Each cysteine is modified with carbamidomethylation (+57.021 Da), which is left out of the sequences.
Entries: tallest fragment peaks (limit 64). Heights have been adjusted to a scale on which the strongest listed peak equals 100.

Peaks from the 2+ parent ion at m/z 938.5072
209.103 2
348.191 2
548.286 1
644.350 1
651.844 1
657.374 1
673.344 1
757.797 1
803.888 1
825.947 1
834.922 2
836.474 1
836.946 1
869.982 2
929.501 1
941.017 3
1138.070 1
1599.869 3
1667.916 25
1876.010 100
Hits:
  HAPPVAAGAAPSFQLISNK - 0.90
Precursor error: -0.2 ppm
Explained intensity: 89%
Bond coverage: 5 of 18
Observed mass: 1875.000 Da
Identified fragments:
209.103,b2
348.191,y3
644.350,b7
651.844,b14^2
825.947,y17-NH3^2
869.982,y18^2
929.501,p-H2O^2
1667.916,y17
1876.010,p

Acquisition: The sample was taken from Caulobacter vibrioides NA1000. The peptides come from proteins digested with trypsin. MS used: timsTOF Pro.